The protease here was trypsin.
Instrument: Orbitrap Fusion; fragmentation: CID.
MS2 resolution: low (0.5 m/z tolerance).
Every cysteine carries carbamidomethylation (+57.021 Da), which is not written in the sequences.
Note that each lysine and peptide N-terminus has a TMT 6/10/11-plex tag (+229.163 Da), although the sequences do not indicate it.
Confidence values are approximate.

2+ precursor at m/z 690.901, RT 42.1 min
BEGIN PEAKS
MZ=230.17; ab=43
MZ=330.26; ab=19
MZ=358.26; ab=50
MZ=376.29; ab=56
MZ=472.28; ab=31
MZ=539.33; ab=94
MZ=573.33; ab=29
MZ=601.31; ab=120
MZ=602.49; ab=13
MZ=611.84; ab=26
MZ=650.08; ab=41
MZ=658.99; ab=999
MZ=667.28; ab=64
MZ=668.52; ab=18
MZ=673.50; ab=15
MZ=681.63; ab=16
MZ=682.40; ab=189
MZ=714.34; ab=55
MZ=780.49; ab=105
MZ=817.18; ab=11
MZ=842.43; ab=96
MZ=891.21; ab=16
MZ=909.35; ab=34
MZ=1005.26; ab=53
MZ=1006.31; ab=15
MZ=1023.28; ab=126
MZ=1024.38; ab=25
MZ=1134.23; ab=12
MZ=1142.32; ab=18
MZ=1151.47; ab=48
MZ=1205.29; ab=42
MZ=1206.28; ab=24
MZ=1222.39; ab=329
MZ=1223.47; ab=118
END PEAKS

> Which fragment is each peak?
376.29 -> y1 +K, 539.33 -> y2 +Y, 667.28 -> y3 +Q, 780.49 -> y4 +L, 472.28 -> b2 +QN, 601.31 -> b3 +E, 714.34 -> b4 +L, 842.43 -> b5 +Q, 330.26 -> a1, 573.33 -> a3, 602.49 -> b3 isotope

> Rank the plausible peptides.
QNELQYK
ID confidence: 99%
Runners-up: -

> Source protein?
Carboxypeptidase B (CPB1, P15086), residues 85 to 91.

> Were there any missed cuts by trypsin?
No missed sites.

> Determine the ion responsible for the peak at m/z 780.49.
m/z 780.49 is y4: the last 4 residues (LQYK), charge 1+.

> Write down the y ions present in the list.
y1, y2, y3 and y4.